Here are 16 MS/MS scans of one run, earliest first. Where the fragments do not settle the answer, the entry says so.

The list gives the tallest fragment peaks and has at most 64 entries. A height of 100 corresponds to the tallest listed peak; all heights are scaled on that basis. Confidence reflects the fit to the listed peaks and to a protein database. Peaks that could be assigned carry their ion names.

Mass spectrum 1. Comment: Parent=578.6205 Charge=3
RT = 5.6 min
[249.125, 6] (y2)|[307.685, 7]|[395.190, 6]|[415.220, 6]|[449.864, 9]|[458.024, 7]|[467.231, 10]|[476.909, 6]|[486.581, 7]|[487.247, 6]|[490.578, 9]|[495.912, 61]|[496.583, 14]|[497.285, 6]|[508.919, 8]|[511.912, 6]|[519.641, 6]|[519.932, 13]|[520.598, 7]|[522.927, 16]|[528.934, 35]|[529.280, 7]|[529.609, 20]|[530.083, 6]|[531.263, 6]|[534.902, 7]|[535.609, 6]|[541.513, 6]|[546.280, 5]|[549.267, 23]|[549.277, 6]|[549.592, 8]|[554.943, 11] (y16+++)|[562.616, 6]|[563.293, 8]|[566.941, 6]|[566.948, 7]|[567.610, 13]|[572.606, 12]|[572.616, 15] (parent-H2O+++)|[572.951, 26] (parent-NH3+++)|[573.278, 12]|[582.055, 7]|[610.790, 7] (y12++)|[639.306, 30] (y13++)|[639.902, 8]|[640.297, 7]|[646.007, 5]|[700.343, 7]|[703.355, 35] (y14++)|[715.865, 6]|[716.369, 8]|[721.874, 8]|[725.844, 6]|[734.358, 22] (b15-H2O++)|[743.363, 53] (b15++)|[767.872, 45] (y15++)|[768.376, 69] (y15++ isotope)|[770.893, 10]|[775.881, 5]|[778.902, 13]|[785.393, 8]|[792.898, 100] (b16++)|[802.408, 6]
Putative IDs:
- AQEKGASRGRGGNESVM [good]
Chemical formula: C67H116N26O26S
Theoretical neutral mass: 1732.8275 Da
Precursor mass error: +7.0 ppm
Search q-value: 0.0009
From protein: Excitatory amino acid transporter 4 (Slc1a6, O35544)
Organism: Mus musculus
Observed mass: 1732.840 Da
Order not shown by the fragments: A6-S15

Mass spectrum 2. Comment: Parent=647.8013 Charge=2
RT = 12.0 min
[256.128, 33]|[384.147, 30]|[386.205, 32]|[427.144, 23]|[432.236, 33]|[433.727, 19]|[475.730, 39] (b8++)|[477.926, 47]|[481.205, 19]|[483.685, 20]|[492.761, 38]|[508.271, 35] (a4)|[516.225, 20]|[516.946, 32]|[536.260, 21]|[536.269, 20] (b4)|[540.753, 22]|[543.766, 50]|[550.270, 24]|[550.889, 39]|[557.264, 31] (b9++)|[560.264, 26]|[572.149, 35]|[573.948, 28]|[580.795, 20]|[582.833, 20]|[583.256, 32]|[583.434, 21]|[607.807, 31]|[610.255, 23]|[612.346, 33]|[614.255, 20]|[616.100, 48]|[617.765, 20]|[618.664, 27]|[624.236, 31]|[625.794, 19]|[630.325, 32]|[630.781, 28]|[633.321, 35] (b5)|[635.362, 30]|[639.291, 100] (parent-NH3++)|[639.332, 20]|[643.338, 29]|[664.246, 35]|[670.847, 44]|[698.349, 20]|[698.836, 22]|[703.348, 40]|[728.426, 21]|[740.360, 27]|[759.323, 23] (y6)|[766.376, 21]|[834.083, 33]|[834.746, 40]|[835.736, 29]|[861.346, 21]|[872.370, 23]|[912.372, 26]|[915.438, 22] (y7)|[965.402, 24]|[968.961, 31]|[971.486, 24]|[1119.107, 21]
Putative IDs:
- HNQRPPYGYY [good]
Chemical formula: C60H79N17O16
Theoretical neutral mass: 1293.5891 Da
Precursor mass error: -0.8 ppm
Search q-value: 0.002
From protein: RNA guanine-N7 methyltransferase activating subunit (Ramac, Q9CQY2)
Organism: Mus musculus
Observed mass: 1293.588 Da
Order not shown by the fragments: H1-Q3, P6-G8

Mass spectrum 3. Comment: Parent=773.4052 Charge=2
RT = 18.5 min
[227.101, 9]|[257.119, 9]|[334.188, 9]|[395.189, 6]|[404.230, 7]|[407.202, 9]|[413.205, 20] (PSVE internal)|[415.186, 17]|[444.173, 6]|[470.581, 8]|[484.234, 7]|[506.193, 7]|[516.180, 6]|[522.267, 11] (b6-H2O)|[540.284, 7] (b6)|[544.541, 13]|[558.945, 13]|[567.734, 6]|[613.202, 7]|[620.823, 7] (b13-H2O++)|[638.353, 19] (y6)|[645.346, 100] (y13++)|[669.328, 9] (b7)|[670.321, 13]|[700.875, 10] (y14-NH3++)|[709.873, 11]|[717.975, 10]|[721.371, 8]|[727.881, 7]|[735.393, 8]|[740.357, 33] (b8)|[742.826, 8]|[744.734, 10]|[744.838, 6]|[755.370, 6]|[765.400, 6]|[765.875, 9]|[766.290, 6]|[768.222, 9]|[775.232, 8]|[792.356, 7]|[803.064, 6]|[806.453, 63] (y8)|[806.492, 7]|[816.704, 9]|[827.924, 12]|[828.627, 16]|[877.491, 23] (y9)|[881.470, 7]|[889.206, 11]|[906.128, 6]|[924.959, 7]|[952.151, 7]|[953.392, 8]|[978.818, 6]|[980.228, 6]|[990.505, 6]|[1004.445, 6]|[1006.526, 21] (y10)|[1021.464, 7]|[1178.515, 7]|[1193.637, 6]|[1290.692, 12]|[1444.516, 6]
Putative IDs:
- GAQPSVEAPAPPRPTA [good]
Chemical formula: C67H108N20O22
Theoretical neutral mass: 1544.7947 Da
Precursor mass error: +0.7 ppm
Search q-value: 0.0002
From protein: Mitochondrial glutamate carrier 1 (Slc25a22, Q9D6M3)
Organism: Mus musculus
Observed mass: 1544.796 Da
Order not shown by the fragments: G1-Q3, P4-V6, P9-A10, P11-A16

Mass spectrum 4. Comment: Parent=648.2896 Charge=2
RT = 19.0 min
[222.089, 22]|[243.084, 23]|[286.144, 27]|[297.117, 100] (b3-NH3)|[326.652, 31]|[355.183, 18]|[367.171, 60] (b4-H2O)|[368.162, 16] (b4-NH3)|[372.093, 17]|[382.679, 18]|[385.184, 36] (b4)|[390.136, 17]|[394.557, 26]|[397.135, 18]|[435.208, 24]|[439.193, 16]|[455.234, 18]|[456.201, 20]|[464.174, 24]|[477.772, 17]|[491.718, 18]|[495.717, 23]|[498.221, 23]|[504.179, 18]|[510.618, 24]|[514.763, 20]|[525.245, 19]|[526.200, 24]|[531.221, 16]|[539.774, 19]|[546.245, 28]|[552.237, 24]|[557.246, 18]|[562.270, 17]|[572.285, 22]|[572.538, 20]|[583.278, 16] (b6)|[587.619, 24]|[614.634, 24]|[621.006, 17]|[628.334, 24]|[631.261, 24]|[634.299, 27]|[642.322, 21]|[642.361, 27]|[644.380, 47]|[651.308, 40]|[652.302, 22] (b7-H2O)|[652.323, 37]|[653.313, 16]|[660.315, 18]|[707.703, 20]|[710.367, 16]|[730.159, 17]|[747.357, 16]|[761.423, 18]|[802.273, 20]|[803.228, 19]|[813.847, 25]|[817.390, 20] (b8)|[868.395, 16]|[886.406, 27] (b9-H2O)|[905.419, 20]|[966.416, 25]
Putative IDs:
- QQGAPTSFSNQM [good]
Chemical formula: C53H82N16O20S
Theoretical neutral mass: 1294.5612 Da
Precursor mass error: +2.7 ppm
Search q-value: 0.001
From protein: Synaptophysin (Syp, Q62277)
Organism: Mus musculus
Observed mass: 1294.565 Da
Order not shown by the fragments: Q1-A4, P5-T6, S7-F8, S9-M12

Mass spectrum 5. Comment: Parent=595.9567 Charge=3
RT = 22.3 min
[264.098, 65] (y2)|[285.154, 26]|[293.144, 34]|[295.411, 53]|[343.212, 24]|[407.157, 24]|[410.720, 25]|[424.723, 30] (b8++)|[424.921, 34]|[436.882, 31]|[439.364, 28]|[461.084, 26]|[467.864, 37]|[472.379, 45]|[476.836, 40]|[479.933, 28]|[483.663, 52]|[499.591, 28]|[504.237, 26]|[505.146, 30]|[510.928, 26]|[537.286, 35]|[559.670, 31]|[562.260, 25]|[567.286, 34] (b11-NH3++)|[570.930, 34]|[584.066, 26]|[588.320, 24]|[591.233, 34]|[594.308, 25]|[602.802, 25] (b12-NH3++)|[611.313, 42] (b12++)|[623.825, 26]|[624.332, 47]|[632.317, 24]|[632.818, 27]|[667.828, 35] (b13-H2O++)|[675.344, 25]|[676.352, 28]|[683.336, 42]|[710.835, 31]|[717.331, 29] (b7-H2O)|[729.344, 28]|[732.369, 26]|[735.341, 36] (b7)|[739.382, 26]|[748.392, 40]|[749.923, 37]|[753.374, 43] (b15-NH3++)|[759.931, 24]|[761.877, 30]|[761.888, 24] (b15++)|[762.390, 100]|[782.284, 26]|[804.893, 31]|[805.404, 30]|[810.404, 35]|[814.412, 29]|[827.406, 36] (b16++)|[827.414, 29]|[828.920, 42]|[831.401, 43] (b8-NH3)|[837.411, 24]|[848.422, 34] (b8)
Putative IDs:
- QVHPDTGISSKAMGIMN [good]
Chemical formula: C74H124N22O25S2
Theoretical neutral mass: 1784.8549 Da
Precursor mass error: -3.7 ppm
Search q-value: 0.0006
Observed mass: 1784.848 Da
Order not shown by the fragments: Q1-G7, S9-A12, M13-I15

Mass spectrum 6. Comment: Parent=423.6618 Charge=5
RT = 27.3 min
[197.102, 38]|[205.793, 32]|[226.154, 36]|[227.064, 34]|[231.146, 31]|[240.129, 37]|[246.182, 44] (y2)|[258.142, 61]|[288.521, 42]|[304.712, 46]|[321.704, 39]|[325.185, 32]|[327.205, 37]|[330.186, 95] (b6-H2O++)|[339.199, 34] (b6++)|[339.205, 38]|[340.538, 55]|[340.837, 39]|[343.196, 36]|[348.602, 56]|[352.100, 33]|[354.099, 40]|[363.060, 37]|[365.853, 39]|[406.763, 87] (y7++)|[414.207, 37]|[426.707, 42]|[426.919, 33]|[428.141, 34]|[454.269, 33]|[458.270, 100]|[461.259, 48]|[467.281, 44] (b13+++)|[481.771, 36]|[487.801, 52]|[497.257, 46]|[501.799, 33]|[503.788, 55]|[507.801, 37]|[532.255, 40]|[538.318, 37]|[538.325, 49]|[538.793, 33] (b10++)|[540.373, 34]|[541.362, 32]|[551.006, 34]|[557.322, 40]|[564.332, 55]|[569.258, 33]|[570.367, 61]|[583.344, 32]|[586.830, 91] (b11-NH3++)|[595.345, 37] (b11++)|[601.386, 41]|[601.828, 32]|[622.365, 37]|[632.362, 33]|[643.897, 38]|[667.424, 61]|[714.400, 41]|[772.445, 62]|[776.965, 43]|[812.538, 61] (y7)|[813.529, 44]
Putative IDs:
- AAFKKMGVDKIIPVEKLVK [good]
Chemical formula: C99H172N24O24S
Theoretical neutral mass: 2113.2697 Da
Precursor mass error: +1.4 ppm
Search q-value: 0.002
From protein: Microtubule-associated protein RP/EB family member 3 (Mapre3, Q6PER3)
Organism: Mus musculus
Observed mass: 2113.273 Da
Order not shown by the fragments: A1-M6, G7-K10, V14-L17, V18-K19

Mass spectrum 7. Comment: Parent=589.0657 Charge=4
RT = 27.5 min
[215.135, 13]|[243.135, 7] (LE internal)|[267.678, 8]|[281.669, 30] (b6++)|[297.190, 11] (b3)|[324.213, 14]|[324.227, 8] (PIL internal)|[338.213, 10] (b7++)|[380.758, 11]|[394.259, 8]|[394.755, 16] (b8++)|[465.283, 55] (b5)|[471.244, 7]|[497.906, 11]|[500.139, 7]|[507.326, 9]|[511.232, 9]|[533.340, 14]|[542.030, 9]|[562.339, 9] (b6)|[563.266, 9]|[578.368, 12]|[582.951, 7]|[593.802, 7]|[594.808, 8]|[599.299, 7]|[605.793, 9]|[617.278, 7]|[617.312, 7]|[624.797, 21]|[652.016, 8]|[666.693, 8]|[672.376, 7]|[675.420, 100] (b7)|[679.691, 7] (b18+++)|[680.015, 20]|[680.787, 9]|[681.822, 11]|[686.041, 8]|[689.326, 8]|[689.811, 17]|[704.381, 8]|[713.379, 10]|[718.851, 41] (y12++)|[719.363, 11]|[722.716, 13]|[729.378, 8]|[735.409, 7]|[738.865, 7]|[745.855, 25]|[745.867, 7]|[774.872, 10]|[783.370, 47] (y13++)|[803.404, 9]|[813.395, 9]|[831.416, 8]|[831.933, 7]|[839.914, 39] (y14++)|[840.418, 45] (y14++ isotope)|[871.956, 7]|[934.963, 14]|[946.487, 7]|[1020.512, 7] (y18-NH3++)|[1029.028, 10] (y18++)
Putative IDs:
- APKPAPILESSFKDRDHFQLG [good]
Chemical formula: C107H165N29O31
Theoretical neutral mass: 2352.2226 Da
Precursor mass error: +4.7 ppm
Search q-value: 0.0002
From protein: AP-3 complex subunit beta-2 (Ap3b2, Q9JME5)
Organism: Mus musculus
Observed mass: 2352.234 Da
Order not shown by the fragments: A1-K3, P4-A5, S10-F18, Q19-G21

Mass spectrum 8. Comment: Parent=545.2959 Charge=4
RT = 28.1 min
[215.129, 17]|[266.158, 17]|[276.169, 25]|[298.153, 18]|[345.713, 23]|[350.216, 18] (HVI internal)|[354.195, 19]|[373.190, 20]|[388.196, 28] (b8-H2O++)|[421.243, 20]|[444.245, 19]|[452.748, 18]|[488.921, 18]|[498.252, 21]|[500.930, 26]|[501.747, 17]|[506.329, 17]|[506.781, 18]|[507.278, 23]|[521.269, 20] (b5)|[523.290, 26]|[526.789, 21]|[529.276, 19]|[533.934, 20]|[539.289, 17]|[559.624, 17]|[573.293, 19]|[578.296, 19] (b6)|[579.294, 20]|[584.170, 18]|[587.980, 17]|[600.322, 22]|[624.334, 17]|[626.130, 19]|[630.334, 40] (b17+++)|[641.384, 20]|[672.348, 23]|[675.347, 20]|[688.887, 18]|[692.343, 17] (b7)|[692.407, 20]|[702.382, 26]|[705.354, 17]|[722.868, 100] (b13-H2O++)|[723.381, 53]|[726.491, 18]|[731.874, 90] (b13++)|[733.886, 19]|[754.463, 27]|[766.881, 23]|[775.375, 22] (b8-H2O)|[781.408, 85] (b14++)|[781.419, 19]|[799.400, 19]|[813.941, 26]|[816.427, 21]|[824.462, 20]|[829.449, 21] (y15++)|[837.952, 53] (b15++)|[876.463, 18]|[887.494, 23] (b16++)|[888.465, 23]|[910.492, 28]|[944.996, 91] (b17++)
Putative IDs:
- ASSFKGNTQIYKHVIVDLSA [good]
Chemical formula: C98H156N26O30
Theoretical neutral mass: 2177.1481 Da
Precursor mass error: +2.9 ppm
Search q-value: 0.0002
From protein: Leucine-rich glioma-inactivated protein 1 (Lgi1, Q9JIA1)
Organism: Mus musculus
Observed mass: 2177.154 Da
Order not shown by the fragments: A1-K5, T8-H13, L18-A20

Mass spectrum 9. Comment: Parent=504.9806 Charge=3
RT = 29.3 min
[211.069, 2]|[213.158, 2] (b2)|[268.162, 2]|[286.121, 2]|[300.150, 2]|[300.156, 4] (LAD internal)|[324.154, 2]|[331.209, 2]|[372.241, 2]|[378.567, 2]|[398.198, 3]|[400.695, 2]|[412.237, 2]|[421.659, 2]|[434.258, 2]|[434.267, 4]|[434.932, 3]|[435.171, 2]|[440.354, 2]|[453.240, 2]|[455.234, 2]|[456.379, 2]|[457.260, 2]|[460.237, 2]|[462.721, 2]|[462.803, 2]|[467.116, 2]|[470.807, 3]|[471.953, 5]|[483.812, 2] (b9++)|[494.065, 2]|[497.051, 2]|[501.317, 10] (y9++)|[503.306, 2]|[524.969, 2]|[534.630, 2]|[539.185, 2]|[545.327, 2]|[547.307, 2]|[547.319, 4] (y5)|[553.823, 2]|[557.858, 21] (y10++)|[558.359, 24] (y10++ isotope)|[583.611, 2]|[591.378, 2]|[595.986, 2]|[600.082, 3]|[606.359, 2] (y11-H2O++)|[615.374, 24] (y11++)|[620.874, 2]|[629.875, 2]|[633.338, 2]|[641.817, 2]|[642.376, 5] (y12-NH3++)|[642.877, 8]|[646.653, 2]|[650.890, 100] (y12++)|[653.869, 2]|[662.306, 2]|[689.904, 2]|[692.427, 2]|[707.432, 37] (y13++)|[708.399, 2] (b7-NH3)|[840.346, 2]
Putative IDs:
- VLADLGRKITSALR [good]
Chemical formula: C66H121N21O19
Theoretical neutral mass: 1511.9148 Da
Precursor mass error: +3.4 ppm
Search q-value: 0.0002
Observed mass: 1511.920 Da
Order not shown by the fragments: G6-I9, T10-R14

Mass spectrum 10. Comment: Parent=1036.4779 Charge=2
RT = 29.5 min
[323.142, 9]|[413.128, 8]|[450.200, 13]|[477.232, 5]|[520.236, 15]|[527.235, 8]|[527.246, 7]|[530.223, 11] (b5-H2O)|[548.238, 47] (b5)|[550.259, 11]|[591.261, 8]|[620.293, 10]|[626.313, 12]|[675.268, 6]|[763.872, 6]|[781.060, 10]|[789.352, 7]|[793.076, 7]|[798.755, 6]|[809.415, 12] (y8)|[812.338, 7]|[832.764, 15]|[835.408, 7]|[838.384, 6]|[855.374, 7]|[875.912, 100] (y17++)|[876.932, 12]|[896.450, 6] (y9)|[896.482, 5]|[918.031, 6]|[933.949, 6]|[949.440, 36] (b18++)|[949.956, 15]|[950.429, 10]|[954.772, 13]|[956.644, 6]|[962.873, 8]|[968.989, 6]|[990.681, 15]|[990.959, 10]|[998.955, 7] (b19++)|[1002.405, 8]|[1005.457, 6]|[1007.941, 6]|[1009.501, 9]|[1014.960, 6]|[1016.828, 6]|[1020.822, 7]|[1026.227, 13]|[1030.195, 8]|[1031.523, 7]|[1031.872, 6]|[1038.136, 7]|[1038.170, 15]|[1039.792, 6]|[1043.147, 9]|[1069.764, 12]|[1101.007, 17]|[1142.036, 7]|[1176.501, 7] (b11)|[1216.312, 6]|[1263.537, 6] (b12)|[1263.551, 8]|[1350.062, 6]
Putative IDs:
- SSFPEPTTDDVSPSLHAEVG [good]
Chemical formula: C89H134N22O35
Theoretical neutral mass: 2070.9382 Da
Precursor mass error: +1.5 ppm
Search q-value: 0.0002
From protein: Microtubule-associated protein 1B (Map1b, P14873)
Organism: Mus musculus
Observed mass: 2070.941 Da
Order not shown by the fragments: S1-F3, P4-E5, P6-V11, P13-E18

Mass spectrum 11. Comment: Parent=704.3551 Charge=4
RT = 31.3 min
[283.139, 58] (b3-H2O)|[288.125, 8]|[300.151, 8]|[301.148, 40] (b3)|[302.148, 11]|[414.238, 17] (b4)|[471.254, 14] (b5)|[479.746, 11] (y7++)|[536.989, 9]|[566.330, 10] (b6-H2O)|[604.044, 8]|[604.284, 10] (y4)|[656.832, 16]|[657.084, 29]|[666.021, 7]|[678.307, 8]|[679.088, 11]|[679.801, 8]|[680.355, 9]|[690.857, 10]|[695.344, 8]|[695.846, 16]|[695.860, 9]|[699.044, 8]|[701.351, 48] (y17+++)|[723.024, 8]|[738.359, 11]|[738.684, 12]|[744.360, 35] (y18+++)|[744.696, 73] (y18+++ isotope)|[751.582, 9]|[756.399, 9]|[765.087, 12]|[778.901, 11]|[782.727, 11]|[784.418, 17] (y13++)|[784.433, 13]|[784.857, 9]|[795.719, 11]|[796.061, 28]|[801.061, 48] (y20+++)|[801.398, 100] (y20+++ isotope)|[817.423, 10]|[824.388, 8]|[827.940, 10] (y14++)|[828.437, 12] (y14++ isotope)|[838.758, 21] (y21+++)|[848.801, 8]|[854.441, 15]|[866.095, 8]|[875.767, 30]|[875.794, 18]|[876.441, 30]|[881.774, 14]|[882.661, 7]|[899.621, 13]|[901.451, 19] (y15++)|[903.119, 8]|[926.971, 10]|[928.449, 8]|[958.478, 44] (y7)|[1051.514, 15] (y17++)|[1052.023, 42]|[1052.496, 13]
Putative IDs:
- ATQIGIEWNM[Oxidation]SPVGRVTPKEWRDQ [good]
Chemical formula: C123H192N36O38S
Theoretical neutral mass: 2813.3919 Da
Precursor mass error: -0.2 ppm
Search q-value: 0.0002
From protein: Cytochrome c oxidase subunit 7B, mitochondrial (Cox7b, P56393)
Organism: Mus musculus
Observed mass: 2813.391 Da
Order not shown by the fragments: A1-Q3, W8-N9, P12-T17, P18-E20, W21-Q24

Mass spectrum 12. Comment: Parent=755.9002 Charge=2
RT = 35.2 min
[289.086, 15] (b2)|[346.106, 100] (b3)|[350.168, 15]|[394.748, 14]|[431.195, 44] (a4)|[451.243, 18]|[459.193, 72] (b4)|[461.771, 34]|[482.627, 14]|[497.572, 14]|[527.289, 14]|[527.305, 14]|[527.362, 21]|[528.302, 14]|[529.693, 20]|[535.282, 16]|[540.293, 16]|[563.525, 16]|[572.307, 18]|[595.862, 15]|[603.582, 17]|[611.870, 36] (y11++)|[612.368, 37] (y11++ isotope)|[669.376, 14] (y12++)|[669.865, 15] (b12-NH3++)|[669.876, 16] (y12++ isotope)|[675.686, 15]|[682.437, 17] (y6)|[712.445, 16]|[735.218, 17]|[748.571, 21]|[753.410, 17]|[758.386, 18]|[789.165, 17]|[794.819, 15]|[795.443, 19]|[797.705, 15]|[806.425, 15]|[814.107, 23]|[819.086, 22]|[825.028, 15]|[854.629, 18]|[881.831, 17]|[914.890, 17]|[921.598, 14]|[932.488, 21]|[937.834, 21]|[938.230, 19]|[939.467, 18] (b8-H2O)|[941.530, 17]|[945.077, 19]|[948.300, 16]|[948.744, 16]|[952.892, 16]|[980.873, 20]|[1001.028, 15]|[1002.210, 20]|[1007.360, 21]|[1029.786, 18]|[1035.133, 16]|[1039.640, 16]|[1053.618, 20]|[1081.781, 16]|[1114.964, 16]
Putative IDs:
- [Acetyl]-MDGIIEQKSVLVH [good]
Chemical formula: C66H111N17O21S
Theoretical neutral mass: 1509.7861 Da
Precursor mass error: -0.2 ppm
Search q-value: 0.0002
From protein: Synapse differentiation-inducing gene protein 1 (Syndig1, A2ANU3)
Organism: Mus musculus
Observed mass: 1509.786 Da
Order not shown by the fragments: I5-Q7, K8-H13

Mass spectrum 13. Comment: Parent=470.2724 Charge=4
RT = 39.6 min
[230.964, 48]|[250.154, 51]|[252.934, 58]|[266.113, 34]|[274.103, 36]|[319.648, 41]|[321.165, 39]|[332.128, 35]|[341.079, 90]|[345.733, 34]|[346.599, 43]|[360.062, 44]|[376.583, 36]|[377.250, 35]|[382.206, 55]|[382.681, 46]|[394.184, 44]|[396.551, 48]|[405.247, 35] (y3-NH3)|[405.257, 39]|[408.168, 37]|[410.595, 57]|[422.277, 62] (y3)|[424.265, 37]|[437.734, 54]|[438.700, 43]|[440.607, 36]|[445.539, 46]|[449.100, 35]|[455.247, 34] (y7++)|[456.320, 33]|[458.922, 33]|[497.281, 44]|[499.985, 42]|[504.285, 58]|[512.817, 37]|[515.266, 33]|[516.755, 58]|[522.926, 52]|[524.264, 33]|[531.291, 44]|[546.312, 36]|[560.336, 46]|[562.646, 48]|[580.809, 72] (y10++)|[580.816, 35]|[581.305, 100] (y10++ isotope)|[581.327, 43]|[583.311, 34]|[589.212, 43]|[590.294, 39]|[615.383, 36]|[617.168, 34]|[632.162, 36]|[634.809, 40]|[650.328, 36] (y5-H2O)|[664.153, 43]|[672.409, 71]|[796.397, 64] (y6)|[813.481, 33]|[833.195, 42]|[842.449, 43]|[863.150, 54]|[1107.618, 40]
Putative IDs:
- TVIKYLPGPLQDMFKK [tentative]
- TVLKYLPGPLQDMFKK [tentative]
Observed mass: 1877.060 Da

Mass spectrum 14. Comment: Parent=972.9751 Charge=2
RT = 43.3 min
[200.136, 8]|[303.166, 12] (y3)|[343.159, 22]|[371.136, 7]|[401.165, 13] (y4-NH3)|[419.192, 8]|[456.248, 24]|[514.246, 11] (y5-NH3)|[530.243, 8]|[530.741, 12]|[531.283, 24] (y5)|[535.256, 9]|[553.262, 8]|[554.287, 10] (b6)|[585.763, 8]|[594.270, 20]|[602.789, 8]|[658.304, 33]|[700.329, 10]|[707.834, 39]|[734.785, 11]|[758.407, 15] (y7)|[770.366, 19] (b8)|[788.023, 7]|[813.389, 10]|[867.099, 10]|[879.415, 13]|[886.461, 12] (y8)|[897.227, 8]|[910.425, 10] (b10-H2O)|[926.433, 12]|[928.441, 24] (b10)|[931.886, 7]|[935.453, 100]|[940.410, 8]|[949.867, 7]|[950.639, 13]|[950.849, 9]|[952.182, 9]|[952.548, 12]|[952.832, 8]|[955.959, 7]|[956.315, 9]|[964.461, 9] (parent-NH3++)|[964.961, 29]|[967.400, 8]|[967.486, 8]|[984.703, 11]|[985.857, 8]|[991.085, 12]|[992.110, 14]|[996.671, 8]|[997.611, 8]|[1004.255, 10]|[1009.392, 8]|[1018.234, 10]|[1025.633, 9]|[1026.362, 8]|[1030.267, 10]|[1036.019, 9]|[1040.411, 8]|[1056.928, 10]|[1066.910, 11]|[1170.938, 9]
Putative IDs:
- PVAATNSESAMQQVLDNLG [good]
Chemical formula: C80H133N23O31S
Theoretical neutral mass: 1943.9259 Da
Precursor mass error: +5.0 ppm
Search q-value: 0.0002
From protein: MAGUK p55 subfamily member 2 (Mpp2, Q9WV34)
Organism: Mus musculus
Observed mass: 1943.936 Da
Order not shown by the fragments: P1-N6, S7-E8, S9-A10, Q13-V14, L15-D16, N17-G19

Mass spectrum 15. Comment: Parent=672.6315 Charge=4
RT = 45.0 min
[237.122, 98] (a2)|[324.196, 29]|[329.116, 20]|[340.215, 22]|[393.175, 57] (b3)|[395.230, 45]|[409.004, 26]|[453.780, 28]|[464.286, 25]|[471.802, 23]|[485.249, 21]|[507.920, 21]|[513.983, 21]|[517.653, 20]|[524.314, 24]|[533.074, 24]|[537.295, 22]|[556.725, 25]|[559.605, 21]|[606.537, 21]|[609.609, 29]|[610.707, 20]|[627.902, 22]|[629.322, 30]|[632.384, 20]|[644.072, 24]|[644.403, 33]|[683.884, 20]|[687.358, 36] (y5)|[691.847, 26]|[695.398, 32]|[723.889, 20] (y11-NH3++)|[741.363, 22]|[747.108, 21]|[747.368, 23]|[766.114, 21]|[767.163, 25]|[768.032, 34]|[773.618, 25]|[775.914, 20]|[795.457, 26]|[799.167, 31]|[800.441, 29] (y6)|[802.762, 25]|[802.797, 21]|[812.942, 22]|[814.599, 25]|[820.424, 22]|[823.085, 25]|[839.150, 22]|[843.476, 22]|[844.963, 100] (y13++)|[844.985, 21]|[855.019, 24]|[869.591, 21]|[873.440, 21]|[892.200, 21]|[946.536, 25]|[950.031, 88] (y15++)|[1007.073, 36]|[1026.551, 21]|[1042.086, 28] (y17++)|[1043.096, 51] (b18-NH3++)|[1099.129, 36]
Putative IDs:
- TYQVLALPIPKKMKEFLTYRTF [good]
Chemical formula: C129H203N29O31S
Theoretical neutral mass: 2686.4921 Da
Precursor mass error: +1.8 ppm
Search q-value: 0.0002
From protein: WD repeat and SOCS box-containing protein 2 (Wsb2, O54929)
Organism: Mus musculus
Observed mass: 2686.497 Da
Order not shown by the fragments: T1-Q3, V4-L5, A6-L7, P8-I9, P10-F16, T18-F22

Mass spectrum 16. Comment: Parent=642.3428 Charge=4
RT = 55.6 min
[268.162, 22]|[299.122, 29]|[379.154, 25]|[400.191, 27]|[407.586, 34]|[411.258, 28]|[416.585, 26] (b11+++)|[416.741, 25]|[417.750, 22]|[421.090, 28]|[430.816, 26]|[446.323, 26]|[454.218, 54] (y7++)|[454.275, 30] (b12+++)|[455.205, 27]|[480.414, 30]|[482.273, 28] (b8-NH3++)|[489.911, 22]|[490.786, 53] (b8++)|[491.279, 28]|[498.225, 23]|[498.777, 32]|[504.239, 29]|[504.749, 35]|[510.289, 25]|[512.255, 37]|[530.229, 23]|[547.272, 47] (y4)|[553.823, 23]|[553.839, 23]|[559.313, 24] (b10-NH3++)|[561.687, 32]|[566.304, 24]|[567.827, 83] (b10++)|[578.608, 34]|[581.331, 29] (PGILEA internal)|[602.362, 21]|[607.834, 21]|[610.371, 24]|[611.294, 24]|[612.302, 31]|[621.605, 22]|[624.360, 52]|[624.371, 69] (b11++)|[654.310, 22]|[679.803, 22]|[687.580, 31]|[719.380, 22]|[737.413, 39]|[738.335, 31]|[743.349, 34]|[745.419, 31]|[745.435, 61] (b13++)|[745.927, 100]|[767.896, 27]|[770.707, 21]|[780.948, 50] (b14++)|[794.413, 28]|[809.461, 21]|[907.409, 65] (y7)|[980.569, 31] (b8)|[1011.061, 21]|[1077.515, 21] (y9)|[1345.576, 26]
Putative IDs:
- KHINLFLNPGILEAVTMQHIFM [good]
Chemical formula: C119H188N30O29S2
Theoretical neutral mass: 2565.3600 Da
Precursor mass error: -7.0 ppm
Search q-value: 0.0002
From protein: Inositol 1,4,5-trisphosphate-gated calcium channel ITPR1 (Itpr1, P11881)
Organism: Mus musculus
Observed mass: 2565.342 Da
Order not shown by the fragments: K1-N8, P9-G10, T16-Q18, H19-M22

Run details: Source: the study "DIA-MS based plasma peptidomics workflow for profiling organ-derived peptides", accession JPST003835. organism=Mus musculus. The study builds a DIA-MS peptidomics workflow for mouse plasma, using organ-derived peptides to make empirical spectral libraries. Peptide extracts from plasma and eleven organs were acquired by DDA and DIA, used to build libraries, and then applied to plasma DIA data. Recorded for this sample: material: cerebellum; extract: endogenous peptide extract. Protease treatment was omitted before the peptides were measured. The spectra were recorded on timsTOF HT.